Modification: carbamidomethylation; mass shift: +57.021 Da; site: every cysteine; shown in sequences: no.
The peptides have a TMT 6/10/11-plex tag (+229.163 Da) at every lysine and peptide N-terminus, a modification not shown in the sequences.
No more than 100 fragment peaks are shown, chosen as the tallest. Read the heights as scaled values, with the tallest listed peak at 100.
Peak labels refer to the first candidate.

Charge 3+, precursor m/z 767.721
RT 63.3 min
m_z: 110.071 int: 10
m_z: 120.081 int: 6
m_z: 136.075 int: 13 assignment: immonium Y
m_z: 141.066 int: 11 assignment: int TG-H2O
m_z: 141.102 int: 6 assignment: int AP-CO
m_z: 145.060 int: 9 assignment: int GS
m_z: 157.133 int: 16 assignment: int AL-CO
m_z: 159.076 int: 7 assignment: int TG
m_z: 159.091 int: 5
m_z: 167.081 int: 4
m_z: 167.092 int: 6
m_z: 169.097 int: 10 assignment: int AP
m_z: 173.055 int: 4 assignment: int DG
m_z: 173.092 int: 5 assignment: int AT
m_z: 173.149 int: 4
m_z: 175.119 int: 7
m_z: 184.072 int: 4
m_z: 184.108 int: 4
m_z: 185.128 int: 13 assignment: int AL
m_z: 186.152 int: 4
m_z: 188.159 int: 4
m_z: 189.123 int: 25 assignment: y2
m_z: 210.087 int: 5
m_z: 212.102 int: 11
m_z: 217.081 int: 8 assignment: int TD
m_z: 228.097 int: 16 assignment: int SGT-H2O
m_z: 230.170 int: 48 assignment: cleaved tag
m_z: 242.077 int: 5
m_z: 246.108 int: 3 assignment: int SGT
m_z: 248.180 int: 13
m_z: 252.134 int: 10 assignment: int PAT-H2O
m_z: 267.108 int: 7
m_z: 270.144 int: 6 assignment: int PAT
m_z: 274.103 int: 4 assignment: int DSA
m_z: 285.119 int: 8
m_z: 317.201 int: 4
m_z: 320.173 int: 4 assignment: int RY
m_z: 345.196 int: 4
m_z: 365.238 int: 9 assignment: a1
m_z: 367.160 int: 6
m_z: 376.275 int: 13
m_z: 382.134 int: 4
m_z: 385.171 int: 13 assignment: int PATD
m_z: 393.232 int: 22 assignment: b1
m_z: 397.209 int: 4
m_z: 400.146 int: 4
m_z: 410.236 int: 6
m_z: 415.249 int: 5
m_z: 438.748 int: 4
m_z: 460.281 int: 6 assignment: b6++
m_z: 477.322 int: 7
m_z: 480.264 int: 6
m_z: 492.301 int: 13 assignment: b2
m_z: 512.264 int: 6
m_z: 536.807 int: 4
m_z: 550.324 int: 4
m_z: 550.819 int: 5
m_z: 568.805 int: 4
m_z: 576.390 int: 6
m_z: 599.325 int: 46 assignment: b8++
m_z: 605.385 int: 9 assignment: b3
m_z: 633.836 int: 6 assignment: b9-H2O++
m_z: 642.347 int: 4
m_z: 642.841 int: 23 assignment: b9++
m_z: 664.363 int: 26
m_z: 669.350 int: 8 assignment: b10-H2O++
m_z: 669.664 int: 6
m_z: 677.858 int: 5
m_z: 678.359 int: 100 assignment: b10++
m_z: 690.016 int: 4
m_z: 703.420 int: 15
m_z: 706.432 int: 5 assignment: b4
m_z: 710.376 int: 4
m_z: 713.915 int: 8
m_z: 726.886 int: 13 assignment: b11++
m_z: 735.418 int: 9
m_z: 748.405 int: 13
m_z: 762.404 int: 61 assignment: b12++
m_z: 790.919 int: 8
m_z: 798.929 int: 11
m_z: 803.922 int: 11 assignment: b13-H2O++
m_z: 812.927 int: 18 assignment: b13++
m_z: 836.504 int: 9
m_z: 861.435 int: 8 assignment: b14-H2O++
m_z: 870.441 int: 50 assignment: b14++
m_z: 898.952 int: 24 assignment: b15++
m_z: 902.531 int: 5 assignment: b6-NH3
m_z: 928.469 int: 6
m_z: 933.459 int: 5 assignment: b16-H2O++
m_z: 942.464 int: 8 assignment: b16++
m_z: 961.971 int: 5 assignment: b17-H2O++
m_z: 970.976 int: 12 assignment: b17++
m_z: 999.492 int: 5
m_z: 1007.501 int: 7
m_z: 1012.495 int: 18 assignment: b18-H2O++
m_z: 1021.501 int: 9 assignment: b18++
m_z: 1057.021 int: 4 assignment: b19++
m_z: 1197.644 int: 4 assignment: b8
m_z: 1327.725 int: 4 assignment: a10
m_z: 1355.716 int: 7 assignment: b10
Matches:
* YVLTGRYDSAPATDGSGTALG (99%)
PTMs: only the fixed ones; Intensity explained: 69%; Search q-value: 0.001; Source protein: Streptavidin (P22629); Measured neutral mass: 2300.141 Da; Residues the ladder does not order: G5-R6, Y7-D8, L20-G21

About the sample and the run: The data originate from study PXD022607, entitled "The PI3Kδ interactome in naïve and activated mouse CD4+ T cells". The origin of the sample is Mus musculus. Conditions of this sample: material: CD4+ T cell blasts; extract: streptavidin affinity purification; mixed: p110δ-AviTag vs control pull-down, unstimulated vs TCR-stimulated. The proteins were cleaved with trypsin. Precursors were fragmented using HCD; instrument: Q Exactive Plus.